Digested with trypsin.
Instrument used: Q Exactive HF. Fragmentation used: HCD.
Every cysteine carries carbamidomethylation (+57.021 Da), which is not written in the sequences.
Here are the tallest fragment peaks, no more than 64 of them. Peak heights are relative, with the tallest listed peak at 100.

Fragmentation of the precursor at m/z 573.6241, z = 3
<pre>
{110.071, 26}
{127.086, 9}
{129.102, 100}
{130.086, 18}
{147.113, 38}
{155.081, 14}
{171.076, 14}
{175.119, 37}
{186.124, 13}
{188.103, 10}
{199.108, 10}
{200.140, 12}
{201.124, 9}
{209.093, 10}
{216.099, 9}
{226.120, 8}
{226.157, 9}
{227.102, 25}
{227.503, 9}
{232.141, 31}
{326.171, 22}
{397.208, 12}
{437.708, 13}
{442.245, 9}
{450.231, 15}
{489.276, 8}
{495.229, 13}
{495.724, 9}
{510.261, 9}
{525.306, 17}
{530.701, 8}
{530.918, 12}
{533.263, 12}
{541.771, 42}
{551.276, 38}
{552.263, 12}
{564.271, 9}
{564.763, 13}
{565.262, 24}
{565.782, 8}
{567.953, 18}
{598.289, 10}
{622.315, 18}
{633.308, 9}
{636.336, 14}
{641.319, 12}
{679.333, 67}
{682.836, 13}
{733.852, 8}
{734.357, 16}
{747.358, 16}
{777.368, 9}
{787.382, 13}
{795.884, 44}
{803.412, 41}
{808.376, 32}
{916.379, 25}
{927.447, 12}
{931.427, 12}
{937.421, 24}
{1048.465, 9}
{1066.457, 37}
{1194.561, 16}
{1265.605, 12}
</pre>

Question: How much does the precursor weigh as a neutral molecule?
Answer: Neutral mass: 1717.850 Da; formula: (m/z − 1.00728) × 3.

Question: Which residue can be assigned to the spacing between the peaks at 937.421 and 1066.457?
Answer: They sit 129.036 apart, and that matches glutamate (E) (residue mass 129.043).

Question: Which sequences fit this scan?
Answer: KPEVAKEEEGATSSTR, 0.99

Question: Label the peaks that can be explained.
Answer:
- 175.119: y1
- 226.157: b2
- 326.171: internal PEV
- 397.208: internal PEVA
- 450.231: y4
- 525.306: b5
- 533.263: y5-H2O
- 551.276: y5
- 567.953: prec-NH3³⁺
- 622.315: y6
- 633.308: y12²⁺
- 679.333: y7
- 682.836: y13²⁺
- 747.358: y14²⁺
- 787.382: y15-NH3²⁺
- 795.884: y15²⁺
- 808.376: y8
- 937.421: y9
- 1048.465: y10-H2O
- 1066.457: y10
- 1194.561: y11
- 1265.605: y12

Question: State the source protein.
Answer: Surfeit locus protein 6 (SURF6, Q0VCY3), residues 78 to 93.

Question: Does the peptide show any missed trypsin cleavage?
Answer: 1, located after K6.

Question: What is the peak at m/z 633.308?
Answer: Ion y12²⁺ is the peak at m/z 633.308: the last 12 residues (AKEEEGATSSTR), charge 2+.